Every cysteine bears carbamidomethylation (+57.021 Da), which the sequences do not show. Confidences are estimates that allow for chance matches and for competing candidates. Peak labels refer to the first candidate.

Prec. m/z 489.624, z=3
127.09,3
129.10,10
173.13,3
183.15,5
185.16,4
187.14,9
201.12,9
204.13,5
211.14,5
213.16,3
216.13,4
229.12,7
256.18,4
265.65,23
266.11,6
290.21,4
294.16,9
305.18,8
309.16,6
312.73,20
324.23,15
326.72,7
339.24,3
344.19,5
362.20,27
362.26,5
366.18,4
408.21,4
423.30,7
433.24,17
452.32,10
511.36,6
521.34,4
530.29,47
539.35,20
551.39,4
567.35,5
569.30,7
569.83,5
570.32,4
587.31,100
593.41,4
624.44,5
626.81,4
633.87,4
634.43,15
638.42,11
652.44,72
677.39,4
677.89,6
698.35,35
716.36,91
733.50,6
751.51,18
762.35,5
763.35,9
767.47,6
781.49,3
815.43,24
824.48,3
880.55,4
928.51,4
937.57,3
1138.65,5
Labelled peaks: 129.10 y_1-H2O, 173.13 a_2, 183.15 int(PI-CO), 185.16 int(LV-CO), 201.12 b_2, 204.13 y_2, 211.14 int(PI), 213.16 int(LV), 216.13 int(SK), 229.12 int(VE), 265.65 y_6++, 294.16 y_7++, 305.18 y_3, 324.23 int(PIL), 326.72 b_6++, 339.24 int(KPI), 344.19 y_4-H2O, 362.20 y_4, 408.21 y_9++, 423.30 int(PILV), 433.24 y_5, 452.32 int(KPIL), 511.36 a_5, 521.34 b_5-H2O, 530.29 y_6, 539.35 b_5, 569.30 y_7-H2O, 569.83 y_12++, 587.31 y_7, 624.44 a_6, 633.87 y_13++, 634.43 b_6-H2O, 652.44 b_6, 677.39 y_14++, 677.89 y_14++ isotope, 698.35 y_8-H2O, 716.36 y_8, 733.50 b_7-H2O, 751.51 b_7, 815.43 y_9, 880.55 b_8, 928.51 y_10, 937.57 b_9, 1138.65 y_12
Proposed peptide: LSKPILVEGPAGTGK
Certainty: secure, 99%
PTMs: none
Elemental formula: C66H115N17O20
Theoretical neutral mass: 1465.8504 Da
Explained intensity: 85%
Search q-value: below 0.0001
Measured neutral mass: 1465.850 Da
Order taken from the database: P4-I5, G14-K15

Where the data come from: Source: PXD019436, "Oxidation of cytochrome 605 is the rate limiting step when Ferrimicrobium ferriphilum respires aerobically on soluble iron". Sample from Ferrimicrobium acidiphilum DSM 19497. Recorded for this sample: strain: DSM 19497; material: cells. Digest: trypsin. How were the spectra acquired? On Orbitrap Fusion, using HCD.